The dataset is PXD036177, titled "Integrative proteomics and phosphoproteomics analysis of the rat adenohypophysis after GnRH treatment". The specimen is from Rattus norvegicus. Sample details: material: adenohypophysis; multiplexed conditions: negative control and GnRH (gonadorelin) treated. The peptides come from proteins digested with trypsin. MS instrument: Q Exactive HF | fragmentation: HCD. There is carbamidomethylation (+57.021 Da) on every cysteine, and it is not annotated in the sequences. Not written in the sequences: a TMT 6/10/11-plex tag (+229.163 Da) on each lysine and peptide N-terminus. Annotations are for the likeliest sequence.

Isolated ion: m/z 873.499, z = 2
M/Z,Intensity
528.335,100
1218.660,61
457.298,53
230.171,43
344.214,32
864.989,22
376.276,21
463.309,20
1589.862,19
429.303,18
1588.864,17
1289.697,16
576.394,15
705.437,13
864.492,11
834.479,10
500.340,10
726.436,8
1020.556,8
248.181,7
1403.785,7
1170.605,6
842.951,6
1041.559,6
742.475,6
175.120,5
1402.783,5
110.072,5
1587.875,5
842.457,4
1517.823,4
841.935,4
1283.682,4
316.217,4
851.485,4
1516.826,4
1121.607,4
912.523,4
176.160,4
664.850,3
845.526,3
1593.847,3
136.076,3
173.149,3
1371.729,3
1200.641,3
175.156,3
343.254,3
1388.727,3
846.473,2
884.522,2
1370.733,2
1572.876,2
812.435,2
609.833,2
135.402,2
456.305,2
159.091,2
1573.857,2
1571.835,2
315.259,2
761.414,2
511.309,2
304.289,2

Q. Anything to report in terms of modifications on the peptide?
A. No.

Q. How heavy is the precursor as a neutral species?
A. 1744.983 Da [(m/z − 1.00728) × 2].

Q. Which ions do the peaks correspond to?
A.
ion	m/z
y1 +K	376.28
y2 +S	463.31
y3 +L	576.39
y4 +E	705.44
y5 +E	834.48
y6 +W	1020.56
y7 +T	1121.61
y8 +P	1218.66
y8(2+)	609.83
y9 +A	1289.70
y10 +L	1402.78
b1 +N	344.21
b2 +L	457.30
b3 +A	528.34
b5 +PT	726.44
b6 +W	912.52
b7 +E	1041.56
b8 +E	1170.61
b9 +L	1283.68
y8-18	1200.64
b3-17	511.31
a1	316.22
a2	429.30
a3	500.34
a6	884.52
parent-18(2+)	864.49
parent-17(2+)	864.99
imm W	159.09
intact tag	230.17
y10 M+1	1403.79

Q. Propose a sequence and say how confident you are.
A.
- NLAPTWEELSK [99%]

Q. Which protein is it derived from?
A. protein disulfide-isomerase (Txndc5, A0ABK0M279), residues 355 to 365.